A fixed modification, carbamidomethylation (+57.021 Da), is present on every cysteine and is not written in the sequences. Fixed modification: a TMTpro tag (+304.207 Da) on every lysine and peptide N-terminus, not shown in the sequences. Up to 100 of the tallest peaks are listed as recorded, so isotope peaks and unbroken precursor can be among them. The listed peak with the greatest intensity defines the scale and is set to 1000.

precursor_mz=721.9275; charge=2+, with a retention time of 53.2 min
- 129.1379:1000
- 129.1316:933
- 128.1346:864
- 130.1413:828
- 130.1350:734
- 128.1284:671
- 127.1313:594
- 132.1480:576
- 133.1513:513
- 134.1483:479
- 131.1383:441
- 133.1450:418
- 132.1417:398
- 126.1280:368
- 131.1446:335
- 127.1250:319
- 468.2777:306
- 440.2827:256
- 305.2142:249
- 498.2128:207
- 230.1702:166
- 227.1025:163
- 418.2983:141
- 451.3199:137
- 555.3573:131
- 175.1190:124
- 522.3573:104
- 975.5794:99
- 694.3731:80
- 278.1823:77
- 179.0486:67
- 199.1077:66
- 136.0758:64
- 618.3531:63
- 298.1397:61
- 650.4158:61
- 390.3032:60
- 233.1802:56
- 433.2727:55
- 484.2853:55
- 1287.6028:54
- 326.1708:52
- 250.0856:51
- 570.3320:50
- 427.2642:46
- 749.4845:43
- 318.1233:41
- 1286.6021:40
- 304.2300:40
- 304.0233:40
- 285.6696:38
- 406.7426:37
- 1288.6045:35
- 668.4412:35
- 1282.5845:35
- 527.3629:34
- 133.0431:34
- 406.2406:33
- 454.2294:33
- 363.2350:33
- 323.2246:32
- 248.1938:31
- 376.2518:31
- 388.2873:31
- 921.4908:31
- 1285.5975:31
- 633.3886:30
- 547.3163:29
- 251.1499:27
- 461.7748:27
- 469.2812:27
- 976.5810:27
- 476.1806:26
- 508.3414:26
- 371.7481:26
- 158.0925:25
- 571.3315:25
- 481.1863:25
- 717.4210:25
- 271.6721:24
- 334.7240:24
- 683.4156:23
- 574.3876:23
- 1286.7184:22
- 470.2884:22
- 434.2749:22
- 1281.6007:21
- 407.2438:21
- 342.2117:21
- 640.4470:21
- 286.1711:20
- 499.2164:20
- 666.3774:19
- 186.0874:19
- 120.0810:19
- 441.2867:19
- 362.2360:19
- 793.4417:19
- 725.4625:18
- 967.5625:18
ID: YPEVQAK
Conf.: 99%
Chemical formula: C54[13C]14H109N11[15N]4O18
Calculated mass: 1441.8426 Da
Precursor error: -1.5 ppm
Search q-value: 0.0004
Order not shown by the fragments: P2-E3
Fragment ions: {"126.1280": "reporter", "127.1250": "reporter", "127.1313": "reporter", "128.1284": "reporter", "128.1346": "reporter", "129.1316": "reporter", "129.1379": "reporter", "130.1350": "reporter", "130.1413": "reporter", "131.1383": "reporter", "131.1446": "reporter", "132.1417": "reporter", "132.1480": "reporter", "133.1450": "reporter", "133.1513": "reporter", "134.1483": "reporter", "136.0758": "imm. Y", "305.2142": "whole tag", "326.1708": "int. PEV", "440.2827": "a1", "441.2867": "a1 13C", "451.3199": "y1", "454.2294": "int. PEVQ", "468.2777": "b1", "469.2812": "b1 13C", "522.3573": "y2", "547.3163": "b2-18", "633.3886": "y3-17", "650.4158": "y3", "666.3774": "a3", "694.3731": "b3", "749.4845": "y4", "793.4417": "b4", "975.5794": "y6", "976.5810": "y6 13C"}

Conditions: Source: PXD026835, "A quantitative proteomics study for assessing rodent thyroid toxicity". organism=Rattus norvegicus. Sample details: strain: Wistar (RjHan:WI), male; material: liver; fraction: 2. Proteolysis: trypsin. Instrument used: Q Exactive HF. Fragmentation used: HCD.